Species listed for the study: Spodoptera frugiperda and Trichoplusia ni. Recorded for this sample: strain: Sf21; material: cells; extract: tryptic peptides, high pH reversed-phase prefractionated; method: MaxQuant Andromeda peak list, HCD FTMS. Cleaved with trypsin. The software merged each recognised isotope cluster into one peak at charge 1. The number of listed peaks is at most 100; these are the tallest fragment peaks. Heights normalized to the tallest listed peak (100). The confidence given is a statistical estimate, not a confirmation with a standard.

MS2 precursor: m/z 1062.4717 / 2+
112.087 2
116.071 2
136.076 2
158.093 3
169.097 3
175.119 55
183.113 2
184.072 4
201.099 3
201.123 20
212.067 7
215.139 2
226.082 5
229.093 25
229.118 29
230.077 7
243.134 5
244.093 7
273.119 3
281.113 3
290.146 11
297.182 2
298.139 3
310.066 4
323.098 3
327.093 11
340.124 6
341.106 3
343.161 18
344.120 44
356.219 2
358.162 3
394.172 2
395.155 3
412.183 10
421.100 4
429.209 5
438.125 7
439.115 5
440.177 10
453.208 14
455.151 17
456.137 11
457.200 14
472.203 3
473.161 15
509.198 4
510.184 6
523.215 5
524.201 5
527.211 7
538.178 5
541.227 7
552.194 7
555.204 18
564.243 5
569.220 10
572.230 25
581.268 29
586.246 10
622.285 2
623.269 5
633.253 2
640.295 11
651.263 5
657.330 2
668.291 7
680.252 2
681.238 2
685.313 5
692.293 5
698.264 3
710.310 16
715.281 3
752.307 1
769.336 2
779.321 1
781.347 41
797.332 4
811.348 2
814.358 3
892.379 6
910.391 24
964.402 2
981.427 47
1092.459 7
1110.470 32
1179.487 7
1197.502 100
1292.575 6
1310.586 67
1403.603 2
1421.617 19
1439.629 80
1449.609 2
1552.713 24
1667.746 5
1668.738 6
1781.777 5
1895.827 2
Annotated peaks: 175.12 is y1, 290.15 is y2, 453.21 is y3, 581.27 is y4, 710.31 is y5, 781.35 is y6, 910.39 is y7, 981.43 is y8, 1110.47 is y9, 1197.50 is y10, 1310.59 is y11, 1439.63 is y12, 1552.71 is y13, 1667.75 is y14, 1781.78 is y15, 1895.83 is y16, 229.12 is b2, 343.16 is b3, 457.20 is b4, 572.23 is b5, 685.31 is b6, 814.36 is b7, 158.09 is y1-NH3, 273.12 is y2-NH3, 564.24 is y4-NH3, 692.29 is y5-H2O, 892.38 is y7-H2O, 964.40 is y8-NH3, 1092.46 is y9-H2O, 1179.49 is y10-H2O, 1292.58 is y11-H2O, 1421.62 is y12-H2O, 440.18 is b4-NH3, 555.20 is b5-NH3, 668.29 is b6-NH3, 797.33 is b7-NH3, 201.12 is a2, 429.21 is a4, 201.10 is int NN-CO, 215.14 is int IE-CO, 226.08 is int EN-H2O, 229.09 is int NN, 230.08 is int ND, 243.13 is int IE, 244.09 is int EN, 344.12 is int NND, 356.22 is int IEL, 358.16 is int DIE, 472.20 is int NDIE, 473.16 is int ENND, 112.09 is Imm-R-NH3, 136.08 is Imm-Y, 1668.74 is y14 13C
Peptide candidates:
1. VENNDIELSEAEAEQYDR - 0.99
Elemental formula: C87H134N24O38; Theoretical neutral mass: 2122.9291 Da; Mass error: -0.1 ppm; Matched intensity: 80%